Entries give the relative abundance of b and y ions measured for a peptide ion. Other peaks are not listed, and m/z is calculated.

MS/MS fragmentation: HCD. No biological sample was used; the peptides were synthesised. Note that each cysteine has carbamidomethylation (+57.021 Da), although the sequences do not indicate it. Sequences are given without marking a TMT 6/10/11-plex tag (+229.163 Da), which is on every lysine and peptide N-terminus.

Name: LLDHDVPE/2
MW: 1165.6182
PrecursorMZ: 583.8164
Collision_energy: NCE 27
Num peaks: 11
245.113 100 y2
344.182 3 y3
354.716 4 b4++
412.229 66 b5++
456.338 2 b2
461.763 29 b6++
510.290 3 b7++
571.365 9 b3
708.424 3 b4
823.451 42 b5
922.520 75 b6

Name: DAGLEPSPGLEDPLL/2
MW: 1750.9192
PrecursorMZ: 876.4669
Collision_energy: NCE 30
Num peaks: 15
245.186 8 y2
342.239 63 y3
345.197 7 b1
416.234 6 b2
457.266 13 y4
586.340 22 b4
715.382 100 b5
812.435 6 b6
853.467 32 y8
899.467 67 b7
1037.551 13 y10
1053.541 6 b9
1166.625 12 b10
1295.668 21 b11
1410.695 54 b12

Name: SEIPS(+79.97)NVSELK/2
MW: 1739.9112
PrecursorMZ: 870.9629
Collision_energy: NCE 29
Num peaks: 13
317.202 9 b1
376.276 32 y1
446.245 68 b2
489.360 17 y2
559.329 100 b3
591.802 2 y8++
618.402 7 y3
656.382 4 b4
705.434 14 y4
804.503 8 y5
918.546 11 y6
1182.597 10 y8
1365.650 2 b10

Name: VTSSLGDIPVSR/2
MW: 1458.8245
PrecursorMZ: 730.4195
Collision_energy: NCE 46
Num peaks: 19
175.119 54 y1
262.151 13 y2
329.239 42 b1
361.219 4 y3
430.286 17 b2
458.272 43 y4
517.318 16 b3
571.356 100 y5
604.350 31 b4
686.383 3 y6
717.434 8 b5
743.405 3 y7
774.456 9 b6
856.489 2 y8
889.483 69 b7
943.521 2 y9
1002.567 3 b8
1030.553 2 y10
1131.600 5 y11

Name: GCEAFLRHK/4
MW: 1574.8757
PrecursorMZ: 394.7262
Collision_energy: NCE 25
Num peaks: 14
257.171 2 y2++
287.192 4 b1
310.534 7 y5+++
334.213 4 y6+++
335.222 3 y3++
376.276 11 y1
391.764 34 y4++
447.222 32 b2
465.298 100 y5++
500.816 45 y6++
513.335 4 y2
565.338 7 y7++
576.265 31 b3
647.302 9 b4

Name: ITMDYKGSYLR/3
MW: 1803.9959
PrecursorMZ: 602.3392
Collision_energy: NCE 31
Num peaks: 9
175.119 47 y1
343.254 13 b1
558.324 100 y7++
605.849 13 b6++
677.876 13 b8++
690.369 40 b4
731.882 20 y10++
759.407 20 b9++
815.949 20 b10++

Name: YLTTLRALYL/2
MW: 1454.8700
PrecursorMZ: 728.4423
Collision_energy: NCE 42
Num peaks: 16
132.102 5 y1
295.165 27 y2
393.234 88 b1
489.303 48 b6++
506.318 40 b2
524.821 8 b7++
581.363 19 b8++
607.365 45 b3
635.388 21 y5
662.895 11 b9++
708.413 100 b4
748.472 12 y6
821.497 39 b5
849.519 17 y7
950.567 49 y8
1063.651 46 y9

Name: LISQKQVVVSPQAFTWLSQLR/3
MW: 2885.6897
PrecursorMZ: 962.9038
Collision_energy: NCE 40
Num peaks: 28
175.119 45 y1
288.203 6 y2
343.254 66 b1
456.338 32 b2
503.294 17 y4
514.847 22 b5++
543.370 12 b3
578.876 100 b6++
616.378 12 y5
628.411 92 b7++
671.429 13 b4
677.945 65 b8++
727.479 37 b9++
770.995 17 b10++
802.457 16 y6
883.551 16 b12++
903.505 21 y7
1050.573 19 y8
1121.610 24 y9
1156.745 11 b6
1249.669 13 y10
1255.814 14 b7
1346.722 42 y11
1354.882 10 b8
1433.754 37 y12
1532.822 20 y13
1631.890 16 y14
1730.959 8 y15

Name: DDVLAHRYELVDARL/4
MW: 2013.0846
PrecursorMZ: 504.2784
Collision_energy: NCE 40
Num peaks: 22
288.203 1 y2
345.197 9 b1
346.196 2 b7+++
359.240 53 y3
443.565 3 b9+++
460.224 100 b2
474.267 18 y4
518.790 4 b7++
559.292 42 b3
567.817 2 y9++
573.336 7 y5
600.322 1 b8++
636.346 6 y10++
664.843 12 b9++
671.865 14 y11++
672.377 19 b4
686.420 3 y6
721.385 2 b10++
728.407 2 y12++
743.414 3 b5
815.462 1 y7
978.525 2 y8

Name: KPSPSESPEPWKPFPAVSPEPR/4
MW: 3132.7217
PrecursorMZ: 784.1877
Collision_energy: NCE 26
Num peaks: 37
175.119 6 y1
272.172 100 y2
294.218 23 b1++
386.260 12 b3++
478.302 4 b5++
498.267 3 y4
542.824 22 b6++
585.299 4 y5
586.340 31 b7++
587.428 10 b1
655.026 3 y15+++
680.057 93 b12+++
684.367 4 y6
699.387 62 b9++
712.408 4 b13+++
727.422 8 y11++
747.914 3 b10++
755.405 9 y7
761.431 41 b14+++
817.461 11 b16+++
820.462 4 y12++
840.953 5 b11++
849.774 7 y21+++
850.484 22 b17+++
852.457 26 y8
868.988 50 y13++
879.495 20 b18+++
954.860 84 b20+++
982.036 19 y15++
987.211 6 b21+++
1019.582 16 b12++
1096.579 39 y10
1141.643 10 b14++
1171.672 5 b7
1182.115 9 y19++
1274.158 10 y21++
1397.768 4 b9